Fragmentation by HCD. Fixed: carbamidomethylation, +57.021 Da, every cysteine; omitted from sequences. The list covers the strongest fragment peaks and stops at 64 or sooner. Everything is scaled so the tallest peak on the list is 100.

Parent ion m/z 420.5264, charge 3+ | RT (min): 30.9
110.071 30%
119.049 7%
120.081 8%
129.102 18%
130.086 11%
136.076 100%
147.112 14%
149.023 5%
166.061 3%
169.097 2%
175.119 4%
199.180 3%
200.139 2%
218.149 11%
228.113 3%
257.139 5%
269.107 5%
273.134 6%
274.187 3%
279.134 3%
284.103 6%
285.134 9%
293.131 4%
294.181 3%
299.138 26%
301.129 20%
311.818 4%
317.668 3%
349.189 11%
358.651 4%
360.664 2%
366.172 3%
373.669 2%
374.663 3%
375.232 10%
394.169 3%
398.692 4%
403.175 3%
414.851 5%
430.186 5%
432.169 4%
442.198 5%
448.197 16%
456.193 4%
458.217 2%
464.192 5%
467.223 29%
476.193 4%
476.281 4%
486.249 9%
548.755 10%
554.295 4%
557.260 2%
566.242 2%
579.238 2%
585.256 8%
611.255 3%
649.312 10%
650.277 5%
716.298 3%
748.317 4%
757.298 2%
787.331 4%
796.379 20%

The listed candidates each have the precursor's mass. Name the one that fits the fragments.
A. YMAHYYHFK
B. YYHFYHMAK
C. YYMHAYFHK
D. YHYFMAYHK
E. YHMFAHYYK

Candidate B. Matching b and y ions: 3 for A, 12 for B, 3 for C, 8 for D and 8 for E.

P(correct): 99%
Ions assigned: Imm-Y at 136.076; Imm-H at 110.071; y7 2+ at 467.223; a2 at 299.138; internal YH at 301.129; y6 at 796.379; y1-H2O at 129.102; internal YHF at 448.197; y1 at 147.112; y2 at 218.149; y3 at 349.189; y1-NH3 at 130.086; y8 2+ at 548.755; y5 at 649.312; internal HF at 285.134; y4 at 486.249; internal HFYH at 585.256; Imm-F at 120.081; internal YH-CO at 273.134; b3 at 464.192; precursor-NH3 3+ at 414.851; internal HF-CO at 257.139; internal HM at 269.107; b6 2+ at 456.193; y7 3+ at 311.818; internal YHM at 432.169; y6 2+ at 398.692; y8 3+ at 366.172; b4 at 611.255; internal FYHM at 579.238; y2-H2O at 200.139